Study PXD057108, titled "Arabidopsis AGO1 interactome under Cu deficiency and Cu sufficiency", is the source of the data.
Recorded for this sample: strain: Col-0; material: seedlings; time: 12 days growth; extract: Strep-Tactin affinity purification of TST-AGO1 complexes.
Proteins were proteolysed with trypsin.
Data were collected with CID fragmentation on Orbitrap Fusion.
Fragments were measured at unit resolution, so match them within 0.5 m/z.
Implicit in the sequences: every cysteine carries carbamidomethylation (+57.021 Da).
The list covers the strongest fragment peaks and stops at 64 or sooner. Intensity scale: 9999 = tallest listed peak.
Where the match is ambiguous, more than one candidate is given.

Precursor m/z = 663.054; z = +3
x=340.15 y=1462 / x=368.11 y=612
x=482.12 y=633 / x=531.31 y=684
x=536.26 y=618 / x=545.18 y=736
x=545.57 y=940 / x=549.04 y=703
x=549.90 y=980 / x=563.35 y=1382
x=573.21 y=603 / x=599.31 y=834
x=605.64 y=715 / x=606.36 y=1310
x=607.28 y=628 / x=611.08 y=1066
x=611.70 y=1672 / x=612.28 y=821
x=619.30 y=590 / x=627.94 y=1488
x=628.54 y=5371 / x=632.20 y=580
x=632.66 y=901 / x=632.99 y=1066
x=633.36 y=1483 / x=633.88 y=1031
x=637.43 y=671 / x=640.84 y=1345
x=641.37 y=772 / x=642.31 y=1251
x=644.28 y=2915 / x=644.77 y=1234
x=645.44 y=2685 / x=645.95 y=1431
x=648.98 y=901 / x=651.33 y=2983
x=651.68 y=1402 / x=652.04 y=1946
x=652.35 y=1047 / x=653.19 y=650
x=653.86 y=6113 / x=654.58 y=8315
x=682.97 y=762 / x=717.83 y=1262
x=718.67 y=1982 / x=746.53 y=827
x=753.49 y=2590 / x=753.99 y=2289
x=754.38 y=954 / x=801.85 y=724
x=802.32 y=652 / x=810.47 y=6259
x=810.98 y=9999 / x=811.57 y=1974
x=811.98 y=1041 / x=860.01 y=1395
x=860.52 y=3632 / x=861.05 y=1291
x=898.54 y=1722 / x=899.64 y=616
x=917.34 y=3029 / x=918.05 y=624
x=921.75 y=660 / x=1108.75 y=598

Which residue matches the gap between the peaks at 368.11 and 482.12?
Between the peaks lies a gap of 114.01, matching asparagine (N), for which the residue mass is 114.04.

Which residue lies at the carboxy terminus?
Lysine, symbol K.

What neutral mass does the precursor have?
(m/z − 1.00728) × 3 = 1986.140 Da.

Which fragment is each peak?
810.98 is y15++; 917.34 is y17++; 644.28 is y18+++; 753.49 is y14++; 898.54 is y8; 633.36 is y11++; 340.15 is a4; 860.01 is y16++; 717.83 is y13++; 545.57 is b11++; 599.31 is y5-H2O; 482.12 is b5; 899.64 is y8 13C; 368.11 is b4; 1108.75 is y10

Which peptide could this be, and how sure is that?
GPNVNAAVRPLPALKENVK
Confidence: firm, 99%

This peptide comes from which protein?
Protein argonaute 1 (AGO1, O04379), residues 1024 to 1042; it is shared, with other genes numbering 2.

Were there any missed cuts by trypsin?
1 missed, following K15.

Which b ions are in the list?
b4, b5 and b11.